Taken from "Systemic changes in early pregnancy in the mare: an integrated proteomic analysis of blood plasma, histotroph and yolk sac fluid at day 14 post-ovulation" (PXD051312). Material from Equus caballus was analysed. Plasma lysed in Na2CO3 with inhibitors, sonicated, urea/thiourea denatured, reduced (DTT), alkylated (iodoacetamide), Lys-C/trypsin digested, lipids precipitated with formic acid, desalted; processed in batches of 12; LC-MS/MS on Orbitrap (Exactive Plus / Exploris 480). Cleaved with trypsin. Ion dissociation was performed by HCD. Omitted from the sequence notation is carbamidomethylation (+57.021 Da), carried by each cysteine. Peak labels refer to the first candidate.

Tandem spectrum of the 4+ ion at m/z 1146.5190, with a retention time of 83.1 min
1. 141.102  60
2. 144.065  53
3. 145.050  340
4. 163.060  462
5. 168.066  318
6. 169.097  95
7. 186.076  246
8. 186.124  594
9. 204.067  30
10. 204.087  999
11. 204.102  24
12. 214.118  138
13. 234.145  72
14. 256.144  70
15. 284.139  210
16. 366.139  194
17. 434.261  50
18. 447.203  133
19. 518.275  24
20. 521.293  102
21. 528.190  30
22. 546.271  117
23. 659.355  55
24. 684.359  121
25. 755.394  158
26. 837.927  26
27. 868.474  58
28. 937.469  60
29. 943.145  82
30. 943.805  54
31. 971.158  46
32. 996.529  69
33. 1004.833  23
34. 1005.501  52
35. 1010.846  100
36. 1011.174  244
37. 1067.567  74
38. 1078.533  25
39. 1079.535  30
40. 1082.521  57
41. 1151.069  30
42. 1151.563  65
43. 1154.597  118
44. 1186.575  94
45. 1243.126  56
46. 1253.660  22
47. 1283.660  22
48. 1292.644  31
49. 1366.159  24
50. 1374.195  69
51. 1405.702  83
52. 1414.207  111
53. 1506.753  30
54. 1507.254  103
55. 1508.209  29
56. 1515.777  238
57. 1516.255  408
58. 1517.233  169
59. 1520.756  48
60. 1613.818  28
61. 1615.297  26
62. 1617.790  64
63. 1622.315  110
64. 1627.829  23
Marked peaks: 144.065 HexNAc fragment oxonium; 168.066 HexNAc-2H2O oxonium; 186.076 HexNAc-H2O oxonium; 186.124 a(2); 204.087 HexNAc oxonium; 214.118 b(2); 234.145 y(2); 256.144 internal-PW-CO; 284.139 internal-PW; 366.139 HexHexNAc oxonium; 434.261 y(4); 447.203 internal-PWY; 521.293 y(5); 528.190 Hex2HexNAc oxonium; 546.271 internal-VPWY; 659.355 internal-PWYVL; 684.359 y(6); 755.394 y(7); 868.474 y(8); 943.145 y(26)+++; 996.529 y(9); 1067.567 y(10); 1078.533 b(20)-NH3++; 1154.597 y(11); 1253.660 y(12); 1405.702 y(26)-NH3++; 1414.207 y(26)++; 1520.756 Y0++; 1622.315 Y1++
Candidate: NVPWYVLAGNHDHLGN[Glycan:HexNAc2Hex7]VSAQIAYSSISK as its M+2 isotope (90%)
Modified residues: an N-glycan of composition HexNAc2Hex7 on N16 | Formula: C195H302N40O86 | Intensity explained: 58% | Species: Equus caballus | Measured neutral mass: 4582.047 Da (M+2 peak)